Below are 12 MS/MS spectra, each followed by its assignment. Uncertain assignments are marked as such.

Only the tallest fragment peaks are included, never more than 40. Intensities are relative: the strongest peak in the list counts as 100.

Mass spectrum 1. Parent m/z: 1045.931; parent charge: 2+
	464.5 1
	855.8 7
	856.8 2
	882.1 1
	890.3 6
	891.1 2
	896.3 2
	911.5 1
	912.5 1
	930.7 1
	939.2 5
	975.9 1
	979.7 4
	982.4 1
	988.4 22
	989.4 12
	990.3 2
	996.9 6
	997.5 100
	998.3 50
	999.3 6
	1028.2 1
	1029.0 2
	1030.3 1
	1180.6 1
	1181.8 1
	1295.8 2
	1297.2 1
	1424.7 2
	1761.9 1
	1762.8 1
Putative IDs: no peptide assigned
Observed mass: 2089.847 Da

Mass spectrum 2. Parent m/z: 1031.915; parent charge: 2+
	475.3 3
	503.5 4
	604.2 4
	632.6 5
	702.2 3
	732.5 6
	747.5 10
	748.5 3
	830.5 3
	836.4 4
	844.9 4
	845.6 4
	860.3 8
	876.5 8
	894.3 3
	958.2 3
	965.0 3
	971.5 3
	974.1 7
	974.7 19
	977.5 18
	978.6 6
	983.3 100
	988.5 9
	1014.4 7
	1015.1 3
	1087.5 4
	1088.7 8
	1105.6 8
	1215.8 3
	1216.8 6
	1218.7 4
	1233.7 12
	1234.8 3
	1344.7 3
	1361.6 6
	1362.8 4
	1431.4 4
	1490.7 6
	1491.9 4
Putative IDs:
1. FQ(deam)S(ph)EEQQQTEDELQDK | high, 98%
Formula: C81H124N21O40P | Observed mass: 2061.815 Da
Peak annotations: y4 = 503.5 | y5 = 632.6 | y6 = 747.5 | y7 = 876.5 | y8 = 977.5 | y9 = 1105.6 | y10 = 1233.7 | y11 = 1361.6 | y12 = 1490.7 | b5 = 702.2 | b6 = 830.5 | b11 = 1431.4 | y9-H2O = 1087.5 | y9-NH3 = 1088.7 | y10-NH3 = 1216.8 | y11-NH3 = 1344.7 | y14-H3PO4 2+ = 844.9 | b4-H3PO4 = 475.3 | b5-H3PO4 = 604.2 | b6-H3PO4 = 732.5 | b7-H3PO4 = 860.3 | b8-H3PO4 = 988.5 | b10-H3PO4 = 1218.7 | prec-H3PO4 2+ = 983.3 | y6 isotope = 748.5 | y8 isotope = 978.6 | y10 isotope = 1234.8 | y12 isotope = 1491.9

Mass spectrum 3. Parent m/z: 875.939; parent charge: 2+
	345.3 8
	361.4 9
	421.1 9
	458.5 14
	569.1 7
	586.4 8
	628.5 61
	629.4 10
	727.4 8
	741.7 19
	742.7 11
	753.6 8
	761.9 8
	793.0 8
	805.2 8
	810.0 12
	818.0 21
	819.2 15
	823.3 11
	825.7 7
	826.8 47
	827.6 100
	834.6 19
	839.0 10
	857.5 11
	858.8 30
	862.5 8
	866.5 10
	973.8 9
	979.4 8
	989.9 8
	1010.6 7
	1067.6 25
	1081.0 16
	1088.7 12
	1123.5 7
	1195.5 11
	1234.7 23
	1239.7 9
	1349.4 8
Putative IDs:
1. LSSDNS(ph)PTQLGLLGIR | fairly high, 95%
Formula: C71H124N21O28P | Observed mass: 1749.863 Da
Peak annotations: y3 = 345.3 | y4 = 458.5 | y6 = 628.5 | y7 = 741.7 | y10 = 1067.6 | y11 = 1234.7 | b9 = 1010.6 | b10 = 1123.5 | y11-H3PO4 2+ = 569.1 | b6-H3PO4 = 586.4 | prec-H3PO4 2+ = 826.8 | y6 isotope = 629.4 | y7 isotope = 742.7

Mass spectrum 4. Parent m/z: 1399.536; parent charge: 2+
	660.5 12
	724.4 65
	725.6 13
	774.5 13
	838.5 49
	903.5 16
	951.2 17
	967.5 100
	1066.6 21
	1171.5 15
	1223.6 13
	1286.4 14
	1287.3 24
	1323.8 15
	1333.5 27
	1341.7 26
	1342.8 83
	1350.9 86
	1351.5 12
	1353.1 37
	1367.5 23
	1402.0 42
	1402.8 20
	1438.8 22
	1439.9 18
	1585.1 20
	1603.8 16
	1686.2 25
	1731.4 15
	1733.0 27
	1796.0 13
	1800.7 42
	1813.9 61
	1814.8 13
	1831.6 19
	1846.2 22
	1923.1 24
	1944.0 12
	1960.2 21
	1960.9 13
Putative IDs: unidentified
Observed mass: 2797.057 Da

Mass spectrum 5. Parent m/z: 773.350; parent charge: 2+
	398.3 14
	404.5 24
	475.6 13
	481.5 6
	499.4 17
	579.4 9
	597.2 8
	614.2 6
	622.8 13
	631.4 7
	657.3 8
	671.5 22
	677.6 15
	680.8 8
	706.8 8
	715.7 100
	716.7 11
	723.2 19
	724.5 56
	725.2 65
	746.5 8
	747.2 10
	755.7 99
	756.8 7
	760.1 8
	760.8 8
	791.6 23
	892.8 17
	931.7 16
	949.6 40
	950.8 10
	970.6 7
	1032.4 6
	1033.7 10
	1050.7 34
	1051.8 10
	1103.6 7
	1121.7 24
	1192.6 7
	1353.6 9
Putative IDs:
1. SVS(ph)AATGTNTTATQR | medium, 70%
2. S(ph)VSAATGTNTTATQR | very low, 30%
These differ only in where the modification sits.
Protein: SUN domain-containing protein 1 (SUN1, Q9FF75) | Observed mass: 1544.685 Da
Peak annotations (best match): y3 = 404.5 | y4 = 475.6 | y6 = 677.6 | y7 = 791.6 | y8 = 892.8 | y9 = 949.6 | y10 = 1050.7 | y11 = 1121.7 | y12 = 1192.6 | y12 2+ = 597.2 | y13 2+ = 680.8 | b8 = 755.7 | b10 = 970.6 | y9-H2O = 931.7 | y10-NH3 = 1033.7 | y11-H2O = 1103.6 | y13-H3PO4 2+ = 631.4 | b5-H3PO4 = 398.3 | b6-H3PO4 = 499.4 | b6-H2O = 579.4 | b8-H3PO4 = 657.3 | prec-H3PO4 2+ = 724.5 | b8 isotope = 756.8 | y9 isotope = 950.8 | y10 isotope = 1051.8

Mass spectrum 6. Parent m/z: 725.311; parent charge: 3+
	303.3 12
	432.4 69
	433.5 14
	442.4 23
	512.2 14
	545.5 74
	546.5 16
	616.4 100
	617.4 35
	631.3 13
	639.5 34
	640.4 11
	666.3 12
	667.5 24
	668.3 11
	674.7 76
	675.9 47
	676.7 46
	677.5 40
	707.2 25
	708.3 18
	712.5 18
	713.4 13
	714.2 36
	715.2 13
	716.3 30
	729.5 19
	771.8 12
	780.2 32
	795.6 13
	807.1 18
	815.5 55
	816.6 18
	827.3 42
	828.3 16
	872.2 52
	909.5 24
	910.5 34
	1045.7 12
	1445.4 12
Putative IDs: not identified
Observed mass: 2172.911 Da

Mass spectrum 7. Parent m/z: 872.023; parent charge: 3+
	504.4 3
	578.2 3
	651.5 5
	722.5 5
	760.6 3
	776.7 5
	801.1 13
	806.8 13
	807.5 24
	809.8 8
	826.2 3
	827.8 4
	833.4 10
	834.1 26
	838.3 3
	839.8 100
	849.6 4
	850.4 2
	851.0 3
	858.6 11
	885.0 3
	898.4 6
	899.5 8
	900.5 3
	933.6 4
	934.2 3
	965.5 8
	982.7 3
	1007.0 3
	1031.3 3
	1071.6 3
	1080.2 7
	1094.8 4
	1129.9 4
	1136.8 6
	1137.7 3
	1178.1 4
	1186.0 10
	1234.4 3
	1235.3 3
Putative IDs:
1. VNELSKDIGS(ph)ES(ph)TEDQAM(ox)EDIK | low, 55%
2. VNELSKDIGS(ph)EST(ph)EDQAM(ox)EDIK | very low, 15%
3. VNELS(ph)KDIGSES(ph)TEDQAM(ox)EDIK | very low, 10%
4. VNELSKDIGSES(ph)T(ph)EDQAM(ox)EDIK | very low, 5%
These differ only in where the modification sits.
Observed mass: 2613.047 Da
Peak annotations (best match): y4 = 504.4 | y5 = 651.5 | y6 = 722.5 | y8 = 965.5 | y9 = 1094.8 | y14 2+ = 858.6 | y18 2+ = 1080.2 | y19 2+ = 1136.8 | y20 3+ = 801.1 | b8 = 899.5 | b17 2+ = 982.7 | b20 2+ = 1178.1 | y18-H3PO4 2+ = 1031.3 | y21-H3PO4 3+ = 806.8 | b11-H3PO4 2+ = 578.2 | b14-H3PO4 2+ = 776.7 | b15-H3PO4 2+ = 834.1 | b17-H3PO4 2+ = 933.6 | b18-H3PO4 2+ = 1007.0 | y7-NH3 or y21-H2O 3+ = 833.4 | prec-H3PO4 3+ = 839.8 | b8 isotope = 900.5

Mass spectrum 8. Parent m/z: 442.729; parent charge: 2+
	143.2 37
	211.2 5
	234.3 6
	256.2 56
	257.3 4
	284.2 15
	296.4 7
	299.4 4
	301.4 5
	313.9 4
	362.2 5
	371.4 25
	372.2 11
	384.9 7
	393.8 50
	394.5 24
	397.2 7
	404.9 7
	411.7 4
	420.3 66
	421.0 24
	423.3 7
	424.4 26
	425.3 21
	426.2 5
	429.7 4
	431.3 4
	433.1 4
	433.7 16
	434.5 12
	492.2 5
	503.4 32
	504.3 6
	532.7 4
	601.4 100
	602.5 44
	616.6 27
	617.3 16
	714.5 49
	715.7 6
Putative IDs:
1. ALVS(ph)TVSK | low, 60%
2. ALVST(ph)VSK | very low, 15%
3. ALVSTVS(ph)K | very low, 15%
These differ only in where the modification sits.
Observed mass: 883.443 Da
Peak annotations (best match): y2 = 234.3 | y5 = 601.4 | y5 2+ = 301.4 | b3 = 284.2 | y5-H3PO4 = 503.4 | a3 = 256.2 | a4 = 423.3 | prec-H3PO4 2+ = 393.8 | prec-H2O 2+ = 433.7 | y5-H3PO4 isotope = 504.3

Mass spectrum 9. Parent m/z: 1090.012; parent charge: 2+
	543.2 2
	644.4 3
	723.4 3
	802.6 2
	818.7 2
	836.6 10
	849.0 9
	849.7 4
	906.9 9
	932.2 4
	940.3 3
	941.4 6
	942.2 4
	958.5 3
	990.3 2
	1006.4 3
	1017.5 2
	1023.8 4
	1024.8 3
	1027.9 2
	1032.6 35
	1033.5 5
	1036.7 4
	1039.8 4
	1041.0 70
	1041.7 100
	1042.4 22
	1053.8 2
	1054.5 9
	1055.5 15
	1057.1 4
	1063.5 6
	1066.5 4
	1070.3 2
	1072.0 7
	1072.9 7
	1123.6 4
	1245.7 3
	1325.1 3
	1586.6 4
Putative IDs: no reliable match
Observed mass: 2178.009 Da

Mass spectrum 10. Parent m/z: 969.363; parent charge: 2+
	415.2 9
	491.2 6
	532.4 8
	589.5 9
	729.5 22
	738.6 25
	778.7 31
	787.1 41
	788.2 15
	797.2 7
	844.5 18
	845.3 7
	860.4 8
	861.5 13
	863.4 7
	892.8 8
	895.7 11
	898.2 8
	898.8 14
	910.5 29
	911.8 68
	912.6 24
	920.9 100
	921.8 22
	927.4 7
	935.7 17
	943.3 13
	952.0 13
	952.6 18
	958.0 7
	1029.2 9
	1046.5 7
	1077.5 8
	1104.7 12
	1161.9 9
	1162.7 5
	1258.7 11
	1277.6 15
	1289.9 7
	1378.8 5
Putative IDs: unassigned
Observed mass: 1936.711 Da

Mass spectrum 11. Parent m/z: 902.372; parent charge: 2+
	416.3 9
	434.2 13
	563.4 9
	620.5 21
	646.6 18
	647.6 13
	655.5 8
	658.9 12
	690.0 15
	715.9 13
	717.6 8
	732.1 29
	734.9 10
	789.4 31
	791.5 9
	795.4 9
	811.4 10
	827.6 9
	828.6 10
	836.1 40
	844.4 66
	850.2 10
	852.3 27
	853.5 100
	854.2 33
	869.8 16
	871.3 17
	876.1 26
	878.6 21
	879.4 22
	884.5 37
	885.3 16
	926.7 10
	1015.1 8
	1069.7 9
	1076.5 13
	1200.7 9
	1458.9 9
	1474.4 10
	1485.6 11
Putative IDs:
1. LLTSSQS(ph)ESGNGEDSGR | low, 50%
2. LLTSS(ph)QSESGNGEDSGR | very low, 20%
3. LLTSSQSES(ph)GNGEDSGR | very low, 10%
4. LLTS(ph)SQSESGNGEDSGR | very low, 10%
These differ only in where the modification sits.
Observed mass: 1802.729 Da
Peak annotations (best match): y4 = 434.2 | y5 = 563.4 | y6 = 620.5 | y8 = 791.5 | y9 = 878.6 | y15 2+ = 789.4 | b8 = 926.7 | b14 = 1485.6 | y7-NH3 = 717.6 | y11-H3PO4 = 1076.5 | y13-H3PO4 2+ = 646.6 | y14-H3PO4 2+ = 690.0 | b8-H3PO4 = 828.6 | prec-H3PO4 2+ = 853.5

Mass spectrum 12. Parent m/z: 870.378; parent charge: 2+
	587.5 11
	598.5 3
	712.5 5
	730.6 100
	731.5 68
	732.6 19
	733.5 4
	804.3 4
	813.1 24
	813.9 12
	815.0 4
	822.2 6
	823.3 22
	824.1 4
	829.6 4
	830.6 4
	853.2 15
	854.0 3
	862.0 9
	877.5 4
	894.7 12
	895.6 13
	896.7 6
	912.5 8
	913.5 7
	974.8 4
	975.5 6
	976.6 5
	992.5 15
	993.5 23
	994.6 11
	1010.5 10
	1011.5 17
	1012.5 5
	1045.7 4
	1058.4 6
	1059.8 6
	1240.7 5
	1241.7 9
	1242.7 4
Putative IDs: unassigned
Observed mass: 1738.741 Da

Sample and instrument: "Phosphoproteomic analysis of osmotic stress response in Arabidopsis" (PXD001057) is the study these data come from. Organism: Arabidopsis thaliana. Acquired on LTQ Orbitrap. Fragment masses are of low resolution, good to about 0.5 m/z.